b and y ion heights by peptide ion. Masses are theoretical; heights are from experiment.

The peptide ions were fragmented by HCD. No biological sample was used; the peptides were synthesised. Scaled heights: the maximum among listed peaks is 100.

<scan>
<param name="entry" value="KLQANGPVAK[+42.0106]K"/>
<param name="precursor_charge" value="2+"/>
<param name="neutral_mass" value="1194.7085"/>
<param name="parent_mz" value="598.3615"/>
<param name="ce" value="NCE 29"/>
<peak_mz>147.1128 242.1863 317.2183 370.2449 388.2554 441.2820 641.3981 755.4410 826.4781 879.5047 954.5367 1049.6102 1067.6207</peak_mz>
<abundance>90 10 100 19 60 10 37 35 60 19 54 31 42</abundance>
<label>"y(1)" "b(2)" "y(2)" "b(3)" "y(3)" "b(4)" "y(6)" "y(7)" "y(8)" "b(9)" "y(9)" "b(10)" "y(10)"</label>
</scan>

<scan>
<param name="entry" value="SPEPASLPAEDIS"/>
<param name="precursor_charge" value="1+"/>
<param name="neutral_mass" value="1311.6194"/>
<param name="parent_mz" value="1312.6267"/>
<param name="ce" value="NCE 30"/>
<peak_mz>185.0921 314.1347 463.2035 482.2245 569.2566 631.2933 682.3406 744.3774 779.3934 850.4305 979.4731 999.4993 1094.5000 1207.5841</peak_mz>
<abundance>6 21 3 19 15 100 45 15 4 3 4 19 9 4</abundance>
<label>"b(2)" "b(3)" "y(4)" "b(5)" "b(6)" "y(6)" "b(7)" "y(7)" "b(8)" "b(9)" "b(10)" "y(10)" "b(11)" "b(12)"</label>
</scan>

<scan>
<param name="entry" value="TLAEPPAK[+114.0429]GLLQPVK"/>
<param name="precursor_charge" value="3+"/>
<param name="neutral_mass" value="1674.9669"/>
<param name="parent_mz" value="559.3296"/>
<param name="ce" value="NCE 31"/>
<peak_mz>147.1128 215.1390 286.1761 343.2340 415.2187 471.2926 498.8137 582.8586 584.3766 631.3850 731.4248 754.4822 996.6201 1164.7100 1261.7627</peak_mz>
<abundance>3 13 3 9 2 1 1 6 2 100 2 7 1 3 2</abundance>
<label>"y(1)" "b(2)" "b(3)" "y(3)" "b(4)" "y(4)" "y(8)^2" "y(10)^2" "y(5)" "y(11)^2" "y(13)^2" "y(7)" "y(8)" "y(10)" "y(11)"</label>
</scan>

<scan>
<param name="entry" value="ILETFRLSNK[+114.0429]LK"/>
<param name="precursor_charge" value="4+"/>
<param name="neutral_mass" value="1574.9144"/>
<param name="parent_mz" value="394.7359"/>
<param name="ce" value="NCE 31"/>
<peak_mz>147.1128 227.1754 260.1969 356.2180 480.7793 486.8011 502.3347 537.8007 560.3353 610.8591 616.3777 675.3804 703.4097 816.4938 1074.5942</peak_mz>
<abundance>35 14 27 5 2 8 8 2 30 100 9 75 26 4 5</abundance>
<label>"y(1)" "b(2)" "y(2)" "b(3)" "b(8)^2" "y(7)^2" "y(3)" "b(9)^2" "y(8)^2" "y(9)^2" "y(4)" "y(10)^2" "y(5)" "y(6)" "b(9)"</label>
</scan>

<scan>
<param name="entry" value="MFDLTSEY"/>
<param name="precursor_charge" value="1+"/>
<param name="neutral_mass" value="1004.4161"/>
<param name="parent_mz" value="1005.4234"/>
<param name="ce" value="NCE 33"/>
<peak_mz>182.0812 279.1162 311.1237 394.1431 398.1558 499.2035 507.2272 608.2748 695.3069</peak_mz>
<abundance>3 16 3 100 2 2 7 7 2</abundance>
<label>"y(1)" "b(2)" "y(2)" "b(3)" "y(3)" "y(4)" "b(4)" "b(5)" "b(6)"</label>
</scan>

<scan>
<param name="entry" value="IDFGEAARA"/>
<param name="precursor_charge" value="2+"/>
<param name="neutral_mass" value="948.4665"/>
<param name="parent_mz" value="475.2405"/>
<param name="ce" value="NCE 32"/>
<peak_mz>229.1183 246.1561 317.1932 361.1850 388.2303 517.2729 574.2944 704.3250 721.3628 836.3897</peak_mz>
<abundance>29 2 8 4 31 16 72 2 100 74</abundance>
<label>"b(2)" "y(2)" "y(3)" "y(7)^2" "y(4)" "y(5)" "y(6)" "b(7)" "y(7)" "y(8)"</label>
</scan>

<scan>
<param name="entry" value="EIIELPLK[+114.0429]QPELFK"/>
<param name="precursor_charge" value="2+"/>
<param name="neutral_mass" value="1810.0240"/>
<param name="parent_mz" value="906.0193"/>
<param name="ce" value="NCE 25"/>
<peak_mz>147.1128 243.1339 294.1812 356.2180 485.2606 598.3447 607.3506 633.3607 663.8926 728.4139 761.4192 784.9560 1003.5571 1050.6194 1116.6411 1178.6780 1213.6940 1326.7780 1455.8206</peak_mz>
<abundance>2 20 6 12 37 16 17 15 14 5 7 11 8 3 4 5 100 10 7</abundance>
<label>"y(1)" "b(2)" "y(2)" "b(3)" "b(4)" "b(5)" "y(9)^2" "y(5)" "y(10)^2" "y(11)^2" "y(6)" "y(12)^2" "y(7)" "b(8)" "y(8)" "b(9)" "y(9)" "y(10)" "y(11)"</label>
</scan>

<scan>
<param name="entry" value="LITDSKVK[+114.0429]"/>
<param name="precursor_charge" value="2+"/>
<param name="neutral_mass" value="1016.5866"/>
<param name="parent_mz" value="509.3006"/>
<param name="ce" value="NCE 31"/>
<peak_mz>227.1754 261.1557 328.2231 360.2242 396.2165 452.7585 488.3191 575.3511 690.3781 791.4258 904.5098</peak_mz>
<abundance>24 7 2 13 2 1 6 30 16 100 6</abundance>
<label>"b(2)" "y(1)" "b(3)" "y(2)" "y(6)^2" "y(7)^2" "y(3)" "y(4)" "y(5)" "y(6)" "y(7)"</label>
</scan>

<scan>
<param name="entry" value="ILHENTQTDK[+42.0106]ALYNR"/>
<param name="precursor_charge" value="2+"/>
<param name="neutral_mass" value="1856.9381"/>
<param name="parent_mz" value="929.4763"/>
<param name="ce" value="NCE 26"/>
<peak_mz>289.1619 364.2343 452.2252 493.2769 565.3093 607.3198 636.3464 708.3675 806.4519 816.3923 872.9343 921.4789 1022.5266 1150.5851 1251.6328 1293.6433 1365.6757 1406.7274 1494.7183 1631.7772</peak_mz>
<abundance>3 16 6 13 3 4 11 5 13 100 13 11 12 4 15 4 19 3 22 4</abundance>
<label>"y(2)" "b(3)" "y(3)" "b(4)" "y(4)" "b(5)" "y(5)" "b(6)" "y(6)" "y(13)^2" "y(14)^2" "y(7)" "y(8)" "y(9)" "y(10)" "b(11)" "y(11)" "b(12)" "y(12)" "y(13)"</label>
</scan>

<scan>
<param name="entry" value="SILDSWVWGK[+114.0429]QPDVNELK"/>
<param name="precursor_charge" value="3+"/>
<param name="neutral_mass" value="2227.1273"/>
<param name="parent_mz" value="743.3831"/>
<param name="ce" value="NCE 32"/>
<peak_mz>147.1128 201.1234 260.1969 314.2074 389.2395 407.7189 429.2344 503.2824 592.8171 602.3508 621.3279 714.3675 717.3777 763.9017 814.4305 856.9414 900.4574 942.4891 957.9709 1014.5129 1184.6270 1241.6484 1427.7278 1526.7961</peak_mz>
<abundance>14 56 12 5 3 3 4 17 3 17 5 22 9 4 100 4 5 13 6 9 12 40 30 4</abundance>
<label>"y(1)" "b(2)" "y(2)" "b(3)" "y(3)" "y(7)^2" "b(4)" "y(4)" "y(9)^2" "y(5)" "y(10)^2" "y(11)^2" "y(6)" "y(12)^2" "y(7)" "y(13)^2" "y(14)^2" "y(8)" "y(15)^2" "y(16)^2" "y(9)" "y(10)" "y(11)" "y(12)"</label>
</scan>

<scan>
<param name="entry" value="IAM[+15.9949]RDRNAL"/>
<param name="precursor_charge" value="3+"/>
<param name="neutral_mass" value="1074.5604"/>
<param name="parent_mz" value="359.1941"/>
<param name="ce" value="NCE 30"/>
<peak_mz>132.1019 372.7092 437.2216 446.2269 472.7402 473.2831 481.7455 588.3100</peak_mz>
<abundance>6 3 6 12 6 6 100 6</abundance>
<label>"y(1)" "y(6)^2" "b(7)^2" "y(7)^2" "b(8)^2" "y(4)" "y(8)^2" "y(5)"</label>
</scan>

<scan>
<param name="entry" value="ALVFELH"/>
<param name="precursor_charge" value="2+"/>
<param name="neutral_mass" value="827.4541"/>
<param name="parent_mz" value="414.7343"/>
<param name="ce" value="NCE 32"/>
<peak_mz>156.0768 185.1284 269.1608 284.1969 322.6738 398.2034 545.2719 644.3402 757.4243</peak_mz>
<abundance>100 40 42 2 1 14 43 26 1</abundance>
<label>"y(1)" "b(2)" "y(2)" "b(3)" "y(5)^2" "y(3)" "y(4)" "y(5)" "y(6)"</label>
</scan>